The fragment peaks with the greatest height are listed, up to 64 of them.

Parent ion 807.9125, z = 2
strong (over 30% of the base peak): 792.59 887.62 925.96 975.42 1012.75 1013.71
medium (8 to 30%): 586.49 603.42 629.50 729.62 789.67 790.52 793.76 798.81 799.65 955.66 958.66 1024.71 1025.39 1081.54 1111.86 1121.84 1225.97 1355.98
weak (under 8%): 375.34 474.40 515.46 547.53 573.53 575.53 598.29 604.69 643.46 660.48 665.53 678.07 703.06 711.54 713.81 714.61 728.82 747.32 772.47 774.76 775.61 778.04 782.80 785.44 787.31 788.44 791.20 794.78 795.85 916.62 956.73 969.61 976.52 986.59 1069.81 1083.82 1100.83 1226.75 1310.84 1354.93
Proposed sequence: FLENVGYYNPITGK
Estimated confidence: 99%
Elemental formula: C76H111N17O22
Explained intensity: 46%
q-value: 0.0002
Precursor neutral mass: 1613.810 Da
Residues whose order the peaks leave open: F1-L2, P10-I11, T12-K14
Marked peaks: y5 (515.46), y6 (629.50), y7 (792.59), y8 (955.66), y9 (1012.75), y10 (1111.86), y11 (1225.97), y12 (1354.93), y12^2+ (678.07), b5 (603.42), b6 (660.48), b8 (986.59), b11 (1310.84), b5-NH3 (586.49), b6-NH3 (643.46), b8-NH3 (969.61), a5 (575.53), a8 (958.66), precursor-H2O^2+ (798.81), y7 isotope (793.76), y8 isotope (956.73), y9 isotope (1013.71)

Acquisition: The sample comes from Selaginella moellendorffii. Experimental condition: run type: fraction series; material: green tissue; extract: native protein extract, size exclusion chromatography; fraction: SEC fraction 12. enzyme=trypsin. Acquisition was done on Orbitrap Fusion Lumos. Fragments were measured at unit resolution, so match them within 0.5 m/z.